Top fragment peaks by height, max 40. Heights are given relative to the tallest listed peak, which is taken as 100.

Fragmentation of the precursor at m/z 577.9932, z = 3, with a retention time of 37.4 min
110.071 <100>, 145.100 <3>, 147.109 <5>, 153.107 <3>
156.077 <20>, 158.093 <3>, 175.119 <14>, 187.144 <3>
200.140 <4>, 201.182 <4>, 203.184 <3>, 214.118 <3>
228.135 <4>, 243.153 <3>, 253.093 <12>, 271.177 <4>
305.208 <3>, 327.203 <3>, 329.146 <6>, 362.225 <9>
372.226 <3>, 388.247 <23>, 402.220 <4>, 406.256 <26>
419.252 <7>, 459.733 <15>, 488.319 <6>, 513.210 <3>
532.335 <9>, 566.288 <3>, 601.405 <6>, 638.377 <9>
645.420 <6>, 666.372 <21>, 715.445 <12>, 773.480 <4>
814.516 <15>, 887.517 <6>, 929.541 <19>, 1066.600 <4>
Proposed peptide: (+304.21)-TPYHDVNIVTIR
Estimated probability: 99%
Formula: C71[13C]7H126N21[15N]O22 | Precursor error: -2.6 ppm | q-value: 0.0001 | Protein's organism: Capra hircus | Observed mass: 1730.958 Da | Order taken from the database: P2-Y3, V9-I11
Annotation: 110.071 (Imm-H), 158.093 (y1-NH3), 175.119 (y1), 200.140 (internal-NI-CO), 214.118 (internal-VN), 228.135 (internal-NI), 253.093 (internal-HD), 271.177 (y2-NH3), 327.203 (internal-VNI), 329.146 (internal-DVN), 372.226 (y3-NH3), 402.220 (b4++), 406.256 (b1), 459.733 (b5++), 488.319 (y4), 513.210 (internal-PYHD), 566.288 (b7++), 601.405 (y5), 638.377 (a3), 666.372 (b3), 715.445 (y6), 814.516 (y7), 929.541 (y8), 1066.600 (y9)

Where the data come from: Sample: Capra hircus. Conditions of this sample: strain: Anhui white goat; material: ovary; itraq mix: prepubertal and pubertal ovaries. For digestion, trypsin was used. Instrument: Q Exactive HF.